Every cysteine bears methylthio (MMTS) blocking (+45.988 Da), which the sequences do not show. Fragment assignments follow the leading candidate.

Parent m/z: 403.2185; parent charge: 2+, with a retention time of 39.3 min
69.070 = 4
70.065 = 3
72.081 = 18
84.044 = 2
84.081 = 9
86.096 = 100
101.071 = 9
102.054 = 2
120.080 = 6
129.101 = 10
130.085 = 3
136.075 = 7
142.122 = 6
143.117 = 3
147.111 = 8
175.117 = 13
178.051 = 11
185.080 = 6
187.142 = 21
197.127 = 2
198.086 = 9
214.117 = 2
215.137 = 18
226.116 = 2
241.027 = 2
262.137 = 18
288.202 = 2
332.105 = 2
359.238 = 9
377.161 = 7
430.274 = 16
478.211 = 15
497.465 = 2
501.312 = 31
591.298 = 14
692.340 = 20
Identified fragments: y1 = 147.111, y2 = 262.137, y4 = 478.211, y5 = 591.298, y6 = 692.340, b2 = 215.137, y1-H2O = 129.101, y1-NH3 = 130.085, b2-H2O = 197.127, a2 = 187.142, int(DTD) = 332.105, K-NH3 immonium = 84.081, L/I immonium = 86.096
Top hit: ITLDTDK (95%)
Elemental formula: C34H60N8O14 | Theoretical neutral mass: 804.4229 Da | Precursor mass error: -0.6 ppm | Matched intensity: 58% | Cleavages seen: 5 of 6 | Taxon: Saccharomyces cerevisiae

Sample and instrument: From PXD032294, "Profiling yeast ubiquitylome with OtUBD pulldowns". Material from Saccharomyces cerevisiae was analysed. Proteins were subjected to digestion with trypsin. Instrument = Q Exactive.